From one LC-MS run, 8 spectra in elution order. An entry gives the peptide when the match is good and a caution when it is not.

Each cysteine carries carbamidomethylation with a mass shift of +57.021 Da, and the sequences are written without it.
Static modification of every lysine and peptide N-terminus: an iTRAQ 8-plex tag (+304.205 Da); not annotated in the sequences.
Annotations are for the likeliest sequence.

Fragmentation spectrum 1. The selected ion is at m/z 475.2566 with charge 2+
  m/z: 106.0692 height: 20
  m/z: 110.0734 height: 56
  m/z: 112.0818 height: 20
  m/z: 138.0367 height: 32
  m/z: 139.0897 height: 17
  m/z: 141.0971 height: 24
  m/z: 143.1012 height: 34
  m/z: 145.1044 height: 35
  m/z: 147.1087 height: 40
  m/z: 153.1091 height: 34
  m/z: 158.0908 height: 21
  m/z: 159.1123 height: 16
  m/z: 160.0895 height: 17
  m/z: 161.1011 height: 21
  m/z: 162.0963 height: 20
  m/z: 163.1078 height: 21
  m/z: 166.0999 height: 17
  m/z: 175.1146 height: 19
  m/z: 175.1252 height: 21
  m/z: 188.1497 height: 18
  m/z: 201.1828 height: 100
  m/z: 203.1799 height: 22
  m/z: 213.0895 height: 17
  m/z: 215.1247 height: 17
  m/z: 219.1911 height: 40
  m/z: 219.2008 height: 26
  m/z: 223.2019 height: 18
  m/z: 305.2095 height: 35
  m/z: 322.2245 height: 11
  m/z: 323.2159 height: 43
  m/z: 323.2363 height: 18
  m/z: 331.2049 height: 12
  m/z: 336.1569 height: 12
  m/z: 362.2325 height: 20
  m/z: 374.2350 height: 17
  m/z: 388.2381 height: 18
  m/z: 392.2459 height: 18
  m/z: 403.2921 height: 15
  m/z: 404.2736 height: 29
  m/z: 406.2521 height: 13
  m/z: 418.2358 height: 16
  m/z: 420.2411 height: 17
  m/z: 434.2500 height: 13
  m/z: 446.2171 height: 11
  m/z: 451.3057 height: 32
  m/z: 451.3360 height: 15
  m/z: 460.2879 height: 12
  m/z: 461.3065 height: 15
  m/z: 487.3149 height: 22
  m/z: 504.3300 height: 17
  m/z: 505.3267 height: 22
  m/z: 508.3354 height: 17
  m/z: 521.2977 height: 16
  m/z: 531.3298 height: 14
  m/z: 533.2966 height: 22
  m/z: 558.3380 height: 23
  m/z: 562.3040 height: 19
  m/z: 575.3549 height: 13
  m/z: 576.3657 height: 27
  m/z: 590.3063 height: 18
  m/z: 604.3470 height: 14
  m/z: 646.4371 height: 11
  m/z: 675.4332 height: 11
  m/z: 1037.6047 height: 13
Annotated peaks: no assignments
Best hit: no confident match

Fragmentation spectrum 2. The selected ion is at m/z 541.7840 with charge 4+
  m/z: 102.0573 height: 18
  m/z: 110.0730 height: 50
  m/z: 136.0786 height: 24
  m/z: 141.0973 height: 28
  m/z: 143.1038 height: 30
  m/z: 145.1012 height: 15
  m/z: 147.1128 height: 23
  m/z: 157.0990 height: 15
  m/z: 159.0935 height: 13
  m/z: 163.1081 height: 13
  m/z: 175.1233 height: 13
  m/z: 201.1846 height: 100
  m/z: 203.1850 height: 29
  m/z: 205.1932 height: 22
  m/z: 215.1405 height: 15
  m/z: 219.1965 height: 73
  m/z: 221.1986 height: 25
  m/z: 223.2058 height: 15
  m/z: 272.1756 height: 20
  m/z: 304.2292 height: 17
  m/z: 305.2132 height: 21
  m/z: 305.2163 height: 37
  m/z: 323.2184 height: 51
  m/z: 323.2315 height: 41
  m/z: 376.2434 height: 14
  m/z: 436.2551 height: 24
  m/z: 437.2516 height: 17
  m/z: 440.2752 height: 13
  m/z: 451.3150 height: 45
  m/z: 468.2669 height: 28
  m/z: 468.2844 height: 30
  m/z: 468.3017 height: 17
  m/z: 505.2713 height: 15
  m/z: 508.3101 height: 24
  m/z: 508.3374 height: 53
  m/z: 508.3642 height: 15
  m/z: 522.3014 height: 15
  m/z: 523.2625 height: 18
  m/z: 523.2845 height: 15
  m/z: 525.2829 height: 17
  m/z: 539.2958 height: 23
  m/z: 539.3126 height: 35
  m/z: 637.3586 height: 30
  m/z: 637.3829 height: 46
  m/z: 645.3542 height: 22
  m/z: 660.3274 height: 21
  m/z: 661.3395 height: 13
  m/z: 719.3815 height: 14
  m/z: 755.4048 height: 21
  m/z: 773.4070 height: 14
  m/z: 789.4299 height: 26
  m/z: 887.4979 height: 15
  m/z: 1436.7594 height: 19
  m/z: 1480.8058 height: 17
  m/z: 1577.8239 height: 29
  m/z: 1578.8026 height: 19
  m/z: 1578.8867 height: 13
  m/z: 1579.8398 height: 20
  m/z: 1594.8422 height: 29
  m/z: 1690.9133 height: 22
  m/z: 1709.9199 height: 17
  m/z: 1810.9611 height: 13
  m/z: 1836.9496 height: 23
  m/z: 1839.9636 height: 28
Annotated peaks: 175.12 = y1 +R | 272.18 = y2 +P | 508.31 = y4 +VH | 645.35 = y5 +H | 887.50 = y7 +EI | 468.28 = b1 +Y | 539.31 = b2 +A | 102.06 = Imm-E | 110.07 = Imm-H | 136.08 = Imm-Y | 159.09 = Imm-W | 305.22 = tag ion
Best hit: YAPSPDGWVEIHVHPR [0.35]

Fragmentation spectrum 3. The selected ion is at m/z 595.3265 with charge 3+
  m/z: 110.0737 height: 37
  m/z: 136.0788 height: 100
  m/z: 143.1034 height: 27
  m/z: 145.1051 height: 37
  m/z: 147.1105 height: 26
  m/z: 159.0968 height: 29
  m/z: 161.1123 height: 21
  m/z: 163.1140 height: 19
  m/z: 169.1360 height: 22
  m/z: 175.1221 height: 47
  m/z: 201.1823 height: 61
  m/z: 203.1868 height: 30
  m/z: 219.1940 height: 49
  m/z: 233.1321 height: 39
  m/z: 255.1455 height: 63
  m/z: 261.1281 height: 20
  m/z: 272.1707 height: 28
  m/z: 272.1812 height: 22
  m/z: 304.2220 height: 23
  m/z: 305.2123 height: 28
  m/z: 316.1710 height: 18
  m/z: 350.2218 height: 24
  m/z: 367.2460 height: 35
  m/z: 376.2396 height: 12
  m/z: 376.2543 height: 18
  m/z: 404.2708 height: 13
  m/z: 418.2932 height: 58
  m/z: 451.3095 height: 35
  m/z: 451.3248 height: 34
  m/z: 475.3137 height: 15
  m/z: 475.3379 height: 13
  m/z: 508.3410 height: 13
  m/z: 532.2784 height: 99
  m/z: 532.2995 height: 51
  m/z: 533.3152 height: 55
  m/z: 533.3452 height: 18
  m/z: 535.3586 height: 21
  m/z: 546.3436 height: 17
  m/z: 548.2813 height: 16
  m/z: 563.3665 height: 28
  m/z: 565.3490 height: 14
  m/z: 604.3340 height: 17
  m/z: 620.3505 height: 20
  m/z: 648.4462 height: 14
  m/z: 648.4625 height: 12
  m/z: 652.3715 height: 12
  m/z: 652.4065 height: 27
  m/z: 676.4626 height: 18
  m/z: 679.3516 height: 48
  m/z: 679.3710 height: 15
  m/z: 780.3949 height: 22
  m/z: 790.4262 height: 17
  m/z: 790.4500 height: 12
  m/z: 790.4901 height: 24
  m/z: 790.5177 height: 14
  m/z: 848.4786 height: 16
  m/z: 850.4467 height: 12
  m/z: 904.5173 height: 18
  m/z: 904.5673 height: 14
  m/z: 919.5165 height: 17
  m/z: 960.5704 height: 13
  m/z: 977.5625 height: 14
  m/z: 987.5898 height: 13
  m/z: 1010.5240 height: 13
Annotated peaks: 175.12 = y1 +R | 604.33 = y5 | 790.45 = y7 +SV | 1010.52 = y9 +GY | 418.29 = b1 +L | 305.21 = tag ion
Best hit: LLQDGYSVNTTIR [0.55]

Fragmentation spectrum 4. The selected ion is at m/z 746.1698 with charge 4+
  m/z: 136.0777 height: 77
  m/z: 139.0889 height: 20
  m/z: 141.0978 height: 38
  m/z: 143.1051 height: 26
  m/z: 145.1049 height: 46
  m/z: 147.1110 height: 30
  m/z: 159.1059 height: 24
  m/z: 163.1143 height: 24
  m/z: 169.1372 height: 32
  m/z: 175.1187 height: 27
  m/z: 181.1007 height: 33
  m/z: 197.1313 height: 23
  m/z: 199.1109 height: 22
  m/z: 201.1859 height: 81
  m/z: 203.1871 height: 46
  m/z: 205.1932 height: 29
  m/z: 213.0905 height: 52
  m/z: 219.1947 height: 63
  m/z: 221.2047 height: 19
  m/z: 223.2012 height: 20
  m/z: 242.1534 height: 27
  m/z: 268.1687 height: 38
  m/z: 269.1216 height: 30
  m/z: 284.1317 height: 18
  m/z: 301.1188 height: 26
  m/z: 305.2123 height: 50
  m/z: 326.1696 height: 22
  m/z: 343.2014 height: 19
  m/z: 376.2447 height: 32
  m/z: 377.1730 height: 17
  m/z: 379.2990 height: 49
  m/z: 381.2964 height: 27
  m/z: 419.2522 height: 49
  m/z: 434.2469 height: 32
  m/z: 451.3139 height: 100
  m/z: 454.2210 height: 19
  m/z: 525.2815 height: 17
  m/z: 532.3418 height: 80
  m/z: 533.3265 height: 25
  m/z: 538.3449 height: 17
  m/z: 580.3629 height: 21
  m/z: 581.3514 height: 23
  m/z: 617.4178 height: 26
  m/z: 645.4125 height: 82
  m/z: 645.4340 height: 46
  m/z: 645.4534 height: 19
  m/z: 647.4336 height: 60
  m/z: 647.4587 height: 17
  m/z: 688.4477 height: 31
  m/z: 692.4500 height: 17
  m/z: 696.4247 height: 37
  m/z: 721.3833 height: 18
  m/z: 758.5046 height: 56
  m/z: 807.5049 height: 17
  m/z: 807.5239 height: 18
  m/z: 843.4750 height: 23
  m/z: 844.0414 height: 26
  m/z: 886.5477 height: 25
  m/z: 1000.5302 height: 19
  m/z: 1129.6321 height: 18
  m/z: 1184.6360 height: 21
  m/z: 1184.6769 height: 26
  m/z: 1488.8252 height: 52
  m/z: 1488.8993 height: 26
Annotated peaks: no assignments
Best hit: no confident match

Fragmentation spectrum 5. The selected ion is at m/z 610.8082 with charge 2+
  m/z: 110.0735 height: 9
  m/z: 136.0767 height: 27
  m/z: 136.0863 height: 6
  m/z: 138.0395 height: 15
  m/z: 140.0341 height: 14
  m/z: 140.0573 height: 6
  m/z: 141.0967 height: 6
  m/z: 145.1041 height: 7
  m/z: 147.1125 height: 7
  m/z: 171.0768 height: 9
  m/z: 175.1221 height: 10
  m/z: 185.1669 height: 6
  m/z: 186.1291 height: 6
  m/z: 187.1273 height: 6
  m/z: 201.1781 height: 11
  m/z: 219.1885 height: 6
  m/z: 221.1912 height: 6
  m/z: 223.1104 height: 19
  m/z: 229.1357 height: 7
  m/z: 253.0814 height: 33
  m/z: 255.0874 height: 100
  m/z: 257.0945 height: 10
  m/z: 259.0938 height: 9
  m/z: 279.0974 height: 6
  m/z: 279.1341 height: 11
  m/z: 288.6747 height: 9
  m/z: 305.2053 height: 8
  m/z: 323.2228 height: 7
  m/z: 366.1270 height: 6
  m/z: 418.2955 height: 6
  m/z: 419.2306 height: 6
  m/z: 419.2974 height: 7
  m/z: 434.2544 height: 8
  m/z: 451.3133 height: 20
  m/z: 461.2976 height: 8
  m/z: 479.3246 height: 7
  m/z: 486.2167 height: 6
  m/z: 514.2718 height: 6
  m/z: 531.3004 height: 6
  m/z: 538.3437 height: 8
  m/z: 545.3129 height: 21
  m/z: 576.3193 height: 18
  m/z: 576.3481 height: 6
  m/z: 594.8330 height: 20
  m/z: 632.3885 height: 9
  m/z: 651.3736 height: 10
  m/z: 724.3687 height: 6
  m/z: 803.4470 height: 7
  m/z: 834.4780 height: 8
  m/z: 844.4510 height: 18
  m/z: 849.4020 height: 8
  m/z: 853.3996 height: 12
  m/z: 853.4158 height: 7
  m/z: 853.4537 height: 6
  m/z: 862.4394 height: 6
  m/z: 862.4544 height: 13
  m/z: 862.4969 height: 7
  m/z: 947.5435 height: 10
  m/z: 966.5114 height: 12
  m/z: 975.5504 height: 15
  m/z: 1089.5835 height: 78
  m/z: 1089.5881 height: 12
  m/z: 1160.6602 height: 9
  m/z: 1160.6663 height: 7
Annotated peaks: no assignments
Best hit: no confident match

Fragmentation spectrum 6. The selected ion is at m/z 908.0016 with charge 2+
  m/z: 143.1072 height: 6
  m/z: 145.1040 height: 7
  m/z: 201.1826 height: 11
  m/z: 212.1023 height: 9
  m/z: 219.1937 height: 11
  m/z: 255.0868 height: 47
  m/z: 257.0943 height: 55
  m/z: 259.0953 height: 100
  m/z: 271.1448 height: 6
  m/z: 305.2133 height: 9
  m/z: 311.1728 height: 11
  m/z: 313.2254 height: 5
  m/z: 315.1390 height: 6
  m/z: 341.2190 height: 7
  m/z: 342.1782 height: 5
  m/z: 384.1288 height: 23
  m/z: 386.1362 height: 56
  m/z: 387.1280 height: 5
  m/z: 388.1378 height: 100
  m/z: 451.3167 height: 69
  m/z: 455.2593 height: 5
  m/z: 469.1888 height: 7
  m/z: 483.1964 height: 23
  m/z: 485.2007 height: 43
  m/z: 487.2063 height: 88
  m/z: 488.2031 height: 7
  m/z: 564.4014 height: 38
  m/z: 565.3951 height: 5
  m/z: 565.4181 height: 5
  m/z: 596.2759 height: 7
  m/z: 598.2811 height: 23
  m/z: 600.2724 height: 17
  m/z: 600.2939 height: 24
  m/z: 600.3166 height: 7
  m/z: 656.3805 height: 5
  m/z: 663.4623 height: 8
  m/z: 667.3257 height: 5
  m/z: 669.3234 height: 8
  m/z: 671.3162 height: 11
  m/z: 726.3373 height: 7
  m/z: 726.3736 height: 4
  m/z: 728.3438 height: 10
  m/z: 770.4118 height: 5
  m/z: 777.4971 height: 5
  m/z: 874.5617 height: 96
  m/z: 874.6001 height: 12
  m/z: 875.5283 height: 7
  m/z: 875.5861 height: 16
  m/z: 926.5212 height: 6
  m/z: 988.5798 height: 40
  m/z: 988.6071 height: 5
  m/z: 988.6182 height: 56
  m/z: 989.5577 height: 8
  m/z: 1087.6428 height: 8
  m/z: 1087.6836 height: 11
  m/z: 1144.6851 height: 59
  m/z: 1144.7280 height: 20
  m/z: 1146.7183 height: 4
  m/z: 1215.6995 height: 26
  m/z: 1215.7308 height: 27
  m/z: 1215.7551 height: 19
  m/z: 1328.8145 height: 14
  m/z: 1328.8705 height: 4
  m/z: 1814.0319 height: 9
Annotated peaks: no assignments
Best hit: not identified

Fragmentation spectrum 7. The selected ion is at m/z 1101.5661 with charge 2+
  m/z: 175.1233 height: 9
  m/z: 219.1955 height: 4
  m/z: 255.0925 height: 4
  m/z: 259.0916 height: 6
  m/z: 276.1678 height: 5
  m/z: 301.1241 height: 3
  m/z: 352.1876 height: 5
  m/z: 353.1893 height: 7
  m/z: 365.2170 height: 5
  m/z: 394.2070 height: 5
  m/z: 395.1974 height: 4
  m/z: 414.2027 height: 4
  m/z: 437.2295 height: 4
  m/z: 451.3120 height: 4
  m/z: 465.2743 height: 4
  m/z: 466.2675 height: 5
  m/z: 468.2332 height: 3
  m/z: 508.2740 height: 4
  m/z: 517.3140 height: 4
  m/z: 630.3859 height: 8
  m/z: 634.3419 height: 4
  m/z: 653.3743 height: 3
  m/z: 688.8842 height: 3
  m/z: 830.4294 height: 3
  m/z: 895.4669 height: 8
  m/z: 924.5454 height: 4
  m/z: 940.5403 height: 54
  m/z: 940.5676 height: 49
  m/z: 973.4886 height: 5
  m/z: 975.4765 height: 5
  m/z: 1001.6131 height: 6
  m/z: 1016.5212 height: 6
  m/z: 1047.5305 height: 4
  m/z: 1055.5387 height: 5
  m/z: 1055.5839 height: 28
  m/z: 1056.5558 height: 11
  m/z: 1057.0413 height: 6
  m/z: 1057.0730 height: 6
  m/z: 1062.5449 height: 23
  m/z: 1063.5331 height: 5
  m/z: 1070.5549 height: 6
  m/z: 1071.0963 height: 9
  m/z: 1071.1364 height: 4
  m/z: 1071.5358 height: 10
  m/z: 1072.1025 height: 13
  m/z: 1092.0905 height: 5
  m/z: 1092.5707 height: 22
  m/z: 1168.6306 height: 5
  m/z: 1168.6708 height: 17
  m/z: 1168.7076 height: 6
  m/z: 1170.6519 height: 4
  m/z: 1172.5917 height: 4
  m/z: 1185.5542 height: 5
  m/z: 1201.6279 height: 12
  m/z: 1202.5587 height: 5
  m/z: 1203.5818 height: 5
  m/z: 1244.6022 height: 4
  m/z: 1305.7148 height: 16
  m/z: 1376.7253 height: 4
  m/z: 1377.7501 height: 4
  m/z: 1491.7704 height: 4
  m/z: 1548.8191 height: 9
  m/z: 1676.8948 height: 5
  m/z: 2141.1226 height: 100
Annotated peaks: no assignments
Best hit: none found

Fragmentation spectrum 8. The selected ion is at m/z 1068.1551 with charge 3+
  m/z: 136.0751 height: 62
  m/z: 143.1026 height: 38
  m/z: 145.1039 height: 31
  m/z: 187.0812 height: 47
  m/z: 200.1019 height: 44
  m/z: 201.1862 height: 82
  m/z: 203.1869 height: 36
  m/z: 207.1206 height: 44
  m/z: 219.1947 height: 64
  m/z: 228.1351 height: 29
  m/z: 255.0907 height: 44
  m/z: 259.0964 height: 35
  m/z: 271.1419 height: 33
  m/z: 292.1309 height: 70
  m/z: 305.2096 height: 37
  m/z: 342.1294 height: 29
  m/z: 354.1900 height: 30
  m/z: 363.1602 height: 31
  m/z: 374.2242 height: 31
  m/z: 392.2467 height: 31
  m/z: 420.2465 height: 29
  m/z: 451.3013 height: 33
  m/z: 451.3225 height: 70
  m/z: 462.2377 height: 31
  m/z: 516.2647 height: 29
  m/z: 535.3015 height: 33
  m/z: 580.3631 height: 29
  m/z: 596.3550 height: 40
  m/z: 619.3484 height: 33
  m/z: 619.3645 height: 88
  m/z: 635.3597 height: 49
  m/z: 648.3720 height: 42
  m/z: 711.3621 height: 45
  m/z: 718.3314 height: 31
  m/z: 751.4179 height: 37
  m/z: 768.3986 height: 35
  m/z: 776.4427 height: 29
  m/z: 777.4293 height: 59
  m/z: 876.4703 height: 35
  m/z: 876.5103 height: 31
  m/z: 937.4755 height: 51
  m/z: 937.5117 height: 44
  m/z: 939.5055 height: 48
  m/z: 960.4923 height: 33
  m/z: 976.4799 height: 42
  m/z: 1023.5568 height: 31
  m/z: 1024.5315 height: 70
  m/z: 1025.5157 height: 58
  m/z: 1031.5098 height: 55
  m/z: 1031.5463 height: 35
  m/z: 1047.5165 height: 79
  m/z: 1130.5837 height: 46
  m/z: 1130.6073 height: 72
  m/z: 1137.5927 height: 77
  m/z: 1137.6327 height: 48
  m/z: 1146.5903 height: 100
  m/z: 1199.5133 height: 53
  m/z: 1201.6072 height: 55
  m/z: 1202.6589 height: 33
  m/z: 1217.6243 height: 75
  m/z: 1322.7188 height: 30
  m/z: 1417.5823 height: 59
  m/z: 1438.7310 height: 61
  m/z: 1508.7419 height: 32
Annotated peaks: no assignments
Best hit: no peptide assigned

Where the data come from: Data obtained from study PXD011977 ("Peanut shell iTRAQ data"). The sample was prepared from Arachis hypogaea. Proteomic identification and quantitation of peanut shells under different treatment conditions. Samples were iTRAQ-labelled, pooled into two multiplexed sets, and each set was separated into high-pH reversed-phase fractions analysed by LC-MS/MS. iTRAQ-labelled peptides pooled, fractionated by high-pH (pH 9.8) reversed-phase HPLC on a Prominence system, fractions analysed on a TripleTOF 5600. Recorded for this sample: run type: fraction series; material: shell; extract: high-pH reversed-phase peptide fraction; itraq channels: mixed treatment conditions. Proteolysis was carried out with trypsin. The instrument used was TripleTOF 5600.